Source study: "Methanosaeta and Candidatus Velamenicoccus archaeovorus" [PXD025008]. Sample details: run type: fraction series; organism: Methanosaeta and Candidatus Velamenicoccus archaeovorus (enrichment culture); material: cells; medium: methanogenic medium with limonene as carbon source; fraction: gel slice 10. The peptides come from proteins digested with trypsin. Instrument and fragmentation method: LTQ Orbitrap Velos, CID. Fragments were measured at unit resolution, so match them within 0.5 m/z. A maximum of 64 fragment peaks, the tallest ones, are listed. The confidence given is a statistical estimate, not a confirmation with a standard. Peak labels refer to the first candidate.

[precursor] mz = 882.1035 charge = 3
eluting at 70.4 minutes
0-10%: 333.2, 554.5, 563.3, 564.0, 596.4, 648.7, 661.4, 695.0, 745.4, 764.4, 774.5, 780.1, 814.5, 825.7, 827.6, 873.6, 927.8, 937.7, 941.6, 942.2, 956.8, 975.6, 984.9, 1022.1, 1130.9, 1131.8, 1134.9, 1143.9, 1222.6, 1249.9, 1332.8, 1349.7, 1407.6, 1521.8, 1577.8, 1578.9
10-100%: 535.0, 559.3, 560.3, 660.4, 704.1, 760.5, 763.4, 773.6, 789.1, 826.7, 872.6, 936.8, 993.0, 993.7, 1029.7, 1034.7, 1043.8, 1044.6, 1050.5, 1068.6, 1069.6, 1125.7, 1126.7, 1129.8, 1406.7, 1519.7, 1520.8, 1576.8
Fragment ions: {"333.2": "y2 +WK", "559.3": "y4 +PE", "660.4": "y5 +T", "773.6": "y6 +L", "872.6": "y7 +V", "1068.6": "y9 +PV", "535.0": "y9 2+", "1125.7": "y10 +G", "563.3": "y10 2+", "648.7": "y12 2+ +GI", "941.6": "y18 2+", "1143.9": "y22 2+", "763.4": "b8", "975.6": "b10 +PD", "1349.7": "b14", "1406.7": "b15 +G", "704.1": "b15 2+", "1519.7": "b16 +I", "760.5": "b16 2+", "1576.8": "b17 +G", "789.1": "b17 2+", "936.8": "b20 2+ +PVV", "993.0": "b21 2+ +L", "1043.8": "b22 2+ +T", "1249.9": "b25 2+ +PEW", "826.7": "y16-H2O 2+", "745.4": "b8-H2O", "695.0": "b15-H2O 2+", "780.1": "b17-H2O 2+", "1034.7": "b22-H2O 2+", "560.3": "y4 isotope", "661.4": "y5 isotope", "764.4": "b8 isotope", "774.5": "y6 isotope", "873.6": "y7 isotope", "1069.6": "y9 isotope", "1126.7": "y10 isotope", "1407.6": "b15 isotope", "1520.8": "b16 isotope", "1577.8": "b17 isotope"}
Candidates:
1) MGGISGPYPDSDTAGIGPVVLTPEWK | 0.90
Mods: none | Precursor error: -0.1 ppm | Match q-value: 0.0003 | Measured neutral mass: 2643.289 Da